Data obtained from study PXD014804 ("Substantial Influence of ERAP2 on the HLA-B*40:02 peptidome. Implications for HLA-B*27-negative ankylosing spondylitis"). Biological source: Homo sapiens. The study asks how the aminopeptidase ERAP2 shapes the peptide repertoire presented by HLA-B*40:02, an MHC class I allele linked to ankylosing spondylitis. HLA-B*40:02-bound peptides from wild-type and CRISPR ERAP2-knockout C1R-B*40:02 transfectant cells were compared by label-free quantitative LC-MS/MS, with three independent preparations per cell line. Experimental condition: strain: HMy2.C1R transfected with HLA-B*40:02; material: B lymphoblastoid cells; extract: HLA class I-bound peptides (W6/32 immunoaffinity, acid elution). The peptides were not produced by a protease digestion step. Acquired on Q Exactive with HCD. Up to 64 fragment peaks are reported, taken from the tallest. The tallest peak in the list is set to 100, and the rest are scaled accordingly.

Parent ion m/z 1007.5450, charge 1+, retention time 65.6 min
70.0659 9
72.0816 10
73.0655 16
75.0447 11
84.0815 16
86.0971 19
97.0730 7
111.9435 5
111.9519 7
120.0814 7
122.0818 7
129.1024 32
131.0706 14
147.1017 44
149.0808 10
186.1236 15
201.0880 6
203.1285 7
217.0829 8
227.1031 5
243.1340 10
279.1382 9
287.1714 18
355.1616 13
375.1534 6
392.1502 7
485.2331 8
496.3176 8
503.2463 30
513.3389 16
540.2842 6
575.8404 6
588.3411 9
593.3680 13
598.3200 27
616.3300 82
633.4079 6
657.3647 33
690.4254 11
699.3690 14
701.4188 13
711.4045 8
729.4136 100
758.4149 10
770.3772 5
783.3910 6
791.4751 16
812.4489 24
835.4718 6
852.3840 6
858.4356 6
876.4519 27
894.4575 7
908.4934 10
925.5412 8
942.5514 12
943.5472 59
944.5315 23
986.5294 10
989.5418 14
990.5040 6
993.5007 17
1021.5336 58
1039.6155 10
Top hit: SETGKLIM[+15.9949]L
Match confidence: 99%
Next best: none close
Modified residues: oxidation on M8; Calculated mass: 1006.5369 Da; Explained intensity: 50%; Organism: Homo sapiens; Order not fixed by the main ion series: S1-E2
Peak annotations: 729.4136 is b7; 616.3300 is b6; 943.5472 is parent-CH4SO; 503.2463 is b5; 876.4519 is b8; 598.3200 is b6-H2O; 812.4489 is b8-CH4SO; 86.0971 is immonium L/I; 287.1714 is internal-TGK; 791.4751 is y7; 84.0815 is immonium K-NH3; 989.5418 is parent-H2O; 701.4188 is a7; 690.4254 is y6; 588.3411 is a6; 279.1382 is y2; 485.2331 is b5-H2O; 711.4045 is b7-H2O; 217.0829 is b2; 990.5040 is parent-NH3; 633.4079 is y5; 858.4356 is b8-H2O; 375.1534 is b4